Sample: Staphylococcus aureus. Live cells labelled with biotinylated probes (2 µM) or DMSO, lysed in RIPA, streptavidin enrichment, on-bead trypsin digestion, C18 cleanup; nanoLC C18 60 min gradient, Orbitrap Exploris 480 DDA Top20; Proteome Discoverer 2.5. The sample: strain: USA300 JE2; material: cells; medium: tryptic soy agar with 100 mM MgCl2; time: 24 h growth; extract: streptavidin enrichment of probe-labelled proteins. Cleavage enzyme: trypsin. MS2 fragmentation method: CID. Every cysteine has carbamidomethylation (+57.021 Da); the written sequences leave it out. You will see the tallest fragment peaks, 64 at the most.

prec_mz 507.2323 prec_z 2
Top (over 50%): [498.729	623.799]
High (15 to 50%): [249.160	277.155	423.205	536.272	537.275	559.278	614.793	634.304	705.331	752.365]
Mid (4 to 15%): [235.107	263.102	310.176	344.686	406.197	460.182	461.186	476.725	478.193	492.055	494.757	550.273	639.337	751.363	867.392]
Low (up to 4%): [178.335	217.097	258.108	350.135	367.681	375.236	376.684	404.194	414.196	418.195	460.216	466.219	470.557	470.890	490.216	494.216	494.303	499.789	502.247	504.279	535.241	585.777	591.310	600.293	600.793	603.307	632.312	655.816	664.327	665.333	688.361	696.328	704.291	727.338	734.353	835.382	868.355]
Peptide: FDSQPEYK
Conf.: firm
Other possibilities: none in contention
Mods: none | Molecular formula: C46H64N10O16 | Monoisotopic mass: 1012.4502 Da | Precursor mass error: -0.1 ppm | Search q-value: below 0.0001 | Measured neutral mass: 1012.450 Da | Order taken from the database: F1-D2, P5-E6, Y7-K8
What each peak is: 310.176 y2; 536.272 y4; 664.327 y5; 751.363 y6; 263.102 b2; 350.135 b3; 478.193 b4; 704.291 b6; 460.182 b4-H2O; 235.107 a2